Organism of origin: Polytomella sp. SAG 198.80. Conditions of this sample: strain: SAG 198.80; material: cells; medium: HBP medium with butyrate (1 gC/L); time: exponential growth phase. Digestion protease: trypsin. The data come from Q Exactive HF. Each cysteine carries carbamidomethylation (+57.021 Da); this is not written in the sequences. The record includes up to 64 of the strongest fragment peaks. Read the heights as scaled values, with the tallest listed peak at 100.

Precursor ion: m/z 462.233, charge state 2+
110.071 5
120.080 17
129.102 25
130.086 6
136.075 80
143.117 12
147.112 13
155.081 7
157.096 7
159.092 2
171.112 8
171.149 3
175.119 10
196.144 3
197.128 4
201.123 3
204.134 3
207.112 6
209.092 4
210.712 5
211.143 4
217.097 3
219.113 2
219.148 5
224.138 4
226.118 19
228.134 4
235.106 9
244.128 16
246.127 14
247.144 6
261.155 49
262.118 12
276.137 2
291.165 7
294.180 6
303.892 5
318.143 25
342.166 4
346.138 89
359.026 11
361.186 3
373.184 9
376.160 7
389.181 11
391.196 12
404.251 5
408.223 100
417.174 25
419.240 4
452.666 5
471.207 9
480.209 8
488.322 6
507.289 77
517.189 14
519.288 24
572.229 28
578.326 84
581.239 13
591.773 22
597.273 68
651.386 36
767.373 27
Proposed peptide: (-17.03)-QAYAVFNK
Confidence in the match: near certain, 99%
Next best: none
Formula: C44H62N10O12 | Calculated monoisotopic mass: 922.4549 Da | Bonds covered: 5 of 7 | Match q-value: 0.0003 | Protein: Large ribosomal subunit protein uL4 C-terminal domain-containing protein (PPAR00522_LOCUS1635, A0A7S0UQD0) | Location: 49-56
Fragment matches:
- 120.080: imm(F)
- 129.102: y1-H2O
- 130.086: y1-NH3
- 136.075: imm(Y)
- 143.117: AV-CO internal
- 147.112: y1
- 155.081: a2
- 171.112: AV internal
- 207.112: AY-CO internal
- 219.148: VF-CO internal
- 235.106: AY internal
- 244.128: y2-NH3
- 247.144: VF internal
- 261.155: y2
- 262.118: FN internal
- 318.143: a3
- 346.138: b3
- 361.186: VFN internal
- 389.181: a4
- 391.196: y3-NH3
- 408.223: y3
- 417.174: b4
- 507.289: y4
- 578.326: y5